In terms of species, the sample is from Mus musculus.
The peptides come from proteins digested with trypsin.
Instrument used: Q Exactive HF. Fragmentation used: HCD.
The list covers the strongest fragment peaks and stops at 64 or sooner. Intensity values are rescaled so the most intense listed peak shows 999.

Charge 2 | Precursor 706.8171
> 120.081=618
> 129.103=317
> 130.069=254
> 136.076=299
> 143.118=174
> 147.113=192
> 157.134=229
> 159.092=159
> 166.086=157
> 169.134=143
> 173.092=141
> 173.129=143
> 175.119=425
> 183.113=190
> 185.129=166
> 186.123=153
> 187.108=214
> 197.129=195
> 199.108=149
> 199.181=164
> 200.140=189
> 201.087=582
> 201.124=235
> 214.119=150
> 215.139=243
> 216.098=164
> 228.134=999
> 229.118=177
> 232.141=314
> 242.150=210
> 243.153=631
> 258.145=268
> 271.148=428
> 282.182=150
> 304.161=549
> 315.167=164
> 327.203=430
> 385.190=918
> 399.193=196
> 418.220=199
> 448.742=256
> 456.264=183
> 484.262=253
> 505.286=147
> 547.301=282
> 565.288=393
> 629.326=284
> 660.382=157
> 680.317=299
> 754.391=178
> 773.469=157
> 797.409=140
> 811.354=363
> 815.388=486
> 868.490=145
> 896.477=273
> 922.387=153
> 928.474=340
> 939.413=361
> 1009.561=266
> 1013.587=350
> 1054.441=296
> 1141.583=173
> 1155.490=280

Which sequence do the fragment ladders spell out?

The neutral mass of the precursor (m/z 706.8171, 2+) is 1411.620 Da.

Here is the y series, read from the C-terminus and starting from water plus a proton (19.018):
y1 175.119: +156.101 = R
y2 232.141: +57.022 = G
y3 418.220: +186.079 = W
y4 565.288: +147.068 = F
y5 680.317: +115.029 = D
y6 811.354: +131.037 = M
y7 939.413: +128.059 = Q
y8 1054.441: +115.028 = D
y9 1155.490: +101.049 = T
What remains between the final y ion and the whole peptide (MH+)? 257.14 = a gap (could be E + K, or R + T, in either order)

Result: {257.14}TDQMDFWGR, incomplete where a mass is shown.

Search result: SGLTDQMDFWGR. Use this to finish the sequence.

257.14: SGL, 257.138 by calculation
Its calculated mass is 1411.619 Da, and the precursor gives 1411.620.

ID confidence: 99%
Peak identities: 120.081 (immonium F), 159.092 (immonium W), 175.119 (y1), 232.141 (y2), 258.145 (b3), 418.220 (y3), 565.288 (y4), 680.317 (y5), 811.354 (y6), 922.387 (y7-17), 939.413 (y7), 1054.441 (y8), 1155.490 (y9)